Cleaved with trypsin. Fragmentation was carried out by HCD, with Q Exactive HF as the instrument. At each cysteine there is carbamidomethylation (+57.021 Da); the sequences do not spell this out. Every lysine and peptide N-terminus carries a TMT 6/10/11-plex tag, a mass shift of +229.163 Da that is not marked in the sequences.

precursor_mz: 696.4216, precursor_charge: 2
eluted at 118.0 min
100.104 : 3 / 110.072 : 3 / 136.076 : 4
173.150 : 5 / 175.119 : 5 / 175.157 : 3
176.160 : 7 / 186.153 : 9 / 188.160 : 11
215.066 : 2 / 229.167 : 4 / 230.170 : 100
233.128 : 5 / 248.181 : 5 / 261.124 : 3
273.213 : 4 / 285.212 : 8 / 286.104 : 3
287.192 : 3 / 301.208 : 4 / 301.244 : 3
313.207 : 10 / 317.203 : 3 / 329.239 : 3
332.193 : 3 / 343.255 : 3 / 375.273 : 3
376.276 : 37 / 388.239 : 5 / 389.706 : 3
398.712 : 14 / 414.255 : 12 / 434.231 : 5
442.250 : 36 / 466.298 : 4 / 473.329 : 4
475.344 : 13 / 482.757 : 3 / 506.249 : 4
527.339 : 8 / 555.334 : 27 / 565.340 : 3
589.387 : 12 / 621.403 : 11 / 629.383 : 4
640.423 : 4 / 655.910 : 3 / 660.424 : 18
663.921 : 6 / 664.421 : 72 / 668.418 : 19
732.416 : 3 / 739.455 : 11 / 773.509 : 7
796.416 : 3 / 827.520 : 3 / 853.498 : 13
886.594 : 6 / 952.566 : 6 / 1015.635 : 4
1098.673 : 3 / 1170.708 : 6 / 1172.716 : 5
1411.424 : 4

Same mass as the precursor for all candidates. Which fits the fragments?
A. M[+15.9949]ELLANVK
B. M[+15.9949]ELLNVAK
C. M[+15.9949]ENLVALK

Answer A: M[+15.9949]ELLANVK.

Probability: 0.99
What each peak is:
intact tag	230.170
p-CH4SO++	664.421
y1	376.276
b2-CH4SO	442.250
b3-CH4SO	555.334
b4-CH4SO	668.418
y4	660.424
b6-CH4SO	853.498
y2	475.344
y3	589.387
b5-CH4SO	739.455
y5	773.509
b7-CH4SO	952.566
y6	886.594
b2	506.249
y7	1015.635
b4	732.416